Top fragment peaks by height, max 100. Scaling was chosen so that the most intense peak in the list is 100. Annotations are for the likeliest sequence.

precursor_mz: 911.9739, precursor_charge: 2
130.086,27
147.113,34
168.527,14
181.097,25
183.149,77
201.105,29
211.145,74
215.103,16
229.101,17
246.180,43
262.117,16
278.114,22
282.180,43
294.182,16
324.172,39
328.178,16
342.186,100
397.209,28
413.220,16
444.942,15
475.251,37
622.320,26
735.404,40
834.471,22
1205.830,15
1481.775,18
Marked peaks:
  147.113 y1 +K
  246.180 y2 +V
  475.251 y4 +ND
  622.320 y5 +F
  735.404 y6 +L
  834.471 y7 +V
  1481.775 y13
  229.101 b2 +MP
  342.186 b3 +I
  413.220 b4 +A
  130.086 y1-NH3
  324.172 b3-H2O
  201.105 a2
  183.149 internal-PI-CO
  211.145 internal-PI
  215.103 internal-DV
  262.117 internal-FN
  278.114 internal-YN
  282.180 internal-PIA
  397.209 internal-PIAD
Call: MPIADALYNVLFNDVK
P(correct): 0.99
Modified residues: none | Chemical formula: C84H131N19O24S | Mass error: -0.1 ppm | Explained intensity: 88% | Bonds covered: 9 of 15 | From protein: Glycerol-3-phosphate dehydrogenase [NAD(P)+] (gpsA, A0A0B6AIZ0) | Location: 299-314 | Residues whose order the peaks leave open: M1-P2, D5-N9, N13-D14

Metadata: In terms of species, the sample is from Priestia megaterium NBRC 15308 = ATCC 14581. The sample: strain: NBRC 15308 (ATCC 14581). The proteins were cleaved with trypsin. The mass spectrometer was Q Exactive.